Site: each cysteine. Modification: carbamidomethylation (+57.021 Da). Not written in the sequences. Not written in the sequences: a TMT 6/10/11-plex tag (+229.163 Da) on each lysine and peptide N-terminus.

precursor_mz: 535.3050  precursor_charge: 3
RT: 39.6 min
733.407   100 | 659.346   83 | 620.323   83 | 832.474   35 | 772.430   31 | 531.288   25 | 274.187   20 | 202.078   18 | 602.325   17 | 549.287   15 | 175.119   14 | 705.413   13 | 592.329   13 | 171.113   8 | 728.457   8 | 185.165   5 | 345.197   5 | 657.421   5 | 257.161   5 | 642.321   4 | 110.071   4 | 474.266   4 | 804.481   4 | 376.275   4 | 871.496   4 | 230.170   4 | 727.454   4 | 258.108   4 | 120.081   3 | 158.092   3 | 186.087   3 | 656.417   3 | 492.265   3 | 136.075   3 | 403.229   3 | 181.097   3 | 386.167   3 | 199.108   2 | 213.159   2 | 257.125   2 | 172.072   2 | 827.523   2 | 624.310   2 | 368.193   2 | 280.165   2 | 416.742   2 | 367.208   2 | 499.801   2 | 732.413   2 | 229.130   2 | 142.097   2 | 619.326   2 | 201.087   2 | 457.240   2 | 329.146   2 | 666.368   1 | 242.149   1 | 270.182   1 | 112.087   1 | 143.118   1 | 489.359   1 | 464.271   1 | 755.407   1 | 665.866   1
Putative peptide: DFGALVLGAGAEVR
Confidence: very strong
Elemental formula: C69[13C]4H119N18[15N]O21
Theoretical neutral mass: 1602.8932 Da
Mass error: -0.0 ppm
Share of listed intensity explained: 87%
Backbone bonds with an ion: 13 of 13
Observed mass: 1602.893 Da
Order taken from the database: none
Identified fragments:
- imm(R-NH3), 112.087
- imm(F), 120.081
- int. LG-CO, 143.118
- y1-NH3, 158.092
- int. LG, 171.113
- y1, 175.119
- int. LV-CO, 185.165
- int. GAG, 186.087
- int. AE, 201.087
- int. LV, 213.159
- tag ion, 230.170
- int. GAL, 242.149
- int. GAGA, 257.125
- y2-NH3, 257.161
- int. GAE, 258.108
- int. VLG, 270.182
- y2, 274.187
- int. AGAE, 329.146
- b1, 345.197
- y3, 403.229
- y4-NH3, 457.240
- a2, 464.271
- y4, 474.266
- b2, 492.265
- y5, 531.288
- b3, 549.287
- a4, 592.329
- y6, 602.325
- b4, 620.323
- y7-NH3, 642.321
- y7, 659.346
- a5, 705.413
- b5, 733.407
- y8-NH3, 755.407
- y8, 772.430
- a6, 804.481
- b6, 832.474
- y9, 871.496

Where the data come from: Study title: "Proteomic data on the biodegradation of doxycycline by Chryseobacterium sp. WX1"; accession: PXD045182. Organism of origin: Chryseobacterium sp. P567. Peptides were generated by digestion with trypsin. Spectra from Orbitrap Exploris 480, fragmentation method HCD.